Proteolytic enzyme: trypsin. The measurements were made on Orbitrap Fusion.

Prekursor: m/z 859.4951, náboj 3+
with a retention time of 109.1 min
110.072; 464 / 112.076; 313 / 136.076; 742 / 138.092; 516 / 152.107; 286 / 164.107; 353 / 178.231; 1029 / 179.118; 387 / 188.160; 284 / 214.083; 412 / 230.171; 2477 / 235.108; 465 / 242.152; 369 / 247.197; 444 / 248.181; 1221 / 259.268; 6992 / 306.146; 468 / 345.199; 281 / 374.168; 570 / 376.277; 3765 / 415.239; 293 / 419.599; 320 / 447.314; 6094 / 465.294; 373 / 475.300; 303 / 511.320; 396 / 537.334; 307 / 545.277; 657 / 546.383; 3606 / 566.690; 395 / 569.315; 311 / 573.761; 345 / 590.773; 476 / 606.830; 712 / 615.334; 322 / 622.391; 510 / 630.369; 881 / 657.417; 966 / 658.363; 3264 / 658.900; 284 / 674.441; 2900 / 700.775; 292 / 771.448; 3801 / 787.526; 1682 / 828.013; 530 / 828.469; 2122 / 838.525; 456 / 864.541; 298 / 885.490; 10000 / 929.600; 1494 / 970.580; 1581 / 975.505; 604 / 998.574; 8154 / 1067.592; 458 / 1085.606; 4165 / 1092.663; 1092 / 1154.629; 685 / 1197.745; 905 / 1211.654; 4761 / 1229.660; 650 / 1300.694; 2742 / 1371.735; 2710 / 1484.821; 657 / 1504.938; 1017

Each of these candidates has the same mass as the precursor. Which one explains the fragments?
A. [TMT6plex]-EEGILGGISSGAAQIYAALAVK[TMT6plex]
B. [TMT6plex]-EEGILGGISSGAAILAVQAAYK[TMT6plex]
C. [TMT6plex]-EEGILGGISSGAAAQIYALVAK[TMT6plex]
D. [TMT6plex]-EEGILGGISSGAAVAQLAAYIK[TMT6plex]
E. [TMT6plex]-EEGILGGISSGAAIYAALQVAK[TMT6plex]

E
For the b and y ions, the match counts are 12 for A, 13 for B, 13 for C, 11 for D and 18 for E.

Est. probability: 0.99
Peak labels: 136.08 imm(Y), 230.17 whole tag, 235.11 int YA, 242.15 int LQ, 306.15 int YAA, 376.28 y1+, 447.31 y2+, 545.28 b3+, 546.38 y3+, 630.37 a4+, 657.42 y4-NH3+, 658.36 b4+, 674.44 y4+, 771.45 b5+, 787.53 y5+, 828.47 b6+, 885.49 b7+, 929.60 y7+, 970.58 a8+, 998.57 b8+, 1067.59 b9-H2O+, 1085.61 b9+, 1092.66 y8+, 1154.63 b10-H2O+, 1211.65 b11-H2O+, 1229.66 b11+, 1300.69 b12+, 1371.74 b13+, 1484.82 b14+